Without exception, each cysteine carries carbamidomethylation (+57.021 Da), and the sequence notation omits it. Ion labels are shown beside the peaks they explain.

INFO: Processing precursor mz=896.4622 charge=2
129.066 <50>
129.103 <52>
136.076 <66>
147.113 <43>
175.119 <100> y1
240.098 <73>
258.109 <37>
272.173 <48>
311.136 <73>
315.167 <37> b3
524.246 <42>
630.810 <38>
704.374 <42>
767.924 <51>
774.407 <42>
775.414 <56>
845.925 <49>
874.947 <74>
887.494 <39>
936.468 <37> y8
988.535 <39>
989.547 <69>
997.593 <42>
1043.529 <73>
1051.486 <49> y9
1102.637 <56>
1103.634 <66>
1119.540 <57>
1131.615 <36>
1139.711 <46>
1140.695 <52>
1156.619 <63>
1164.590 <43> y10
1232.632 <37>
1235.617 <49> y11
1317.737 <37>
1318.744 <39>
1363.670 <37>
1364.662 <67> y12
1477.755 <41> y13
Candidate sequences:
* SVQLEALDIMADMLSR (90%)
Chemical formula: C75H130N20O26S2
Monoisotopic mass: 1790.8907 Da
Precursor mass error: +10.7 ppm
Share of listed intensity explained: 21%
Backbone bonds with an ion: 7 of 15
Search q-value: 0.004
From protein: Cullin-associated NEDD8-dissociated protein 1 (CAND1, Q86VP6)
Location: 149-164
Species: Homo sapiens
Precursor neutral mass: 1790.910 Da

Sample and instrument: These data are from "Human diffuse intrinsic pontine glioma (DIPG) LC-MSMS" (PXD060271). Sample organism: Homo sapiens. Peptides were produced with trypsin as the protease. Run on Q Exactive HF, fragmented with HCD.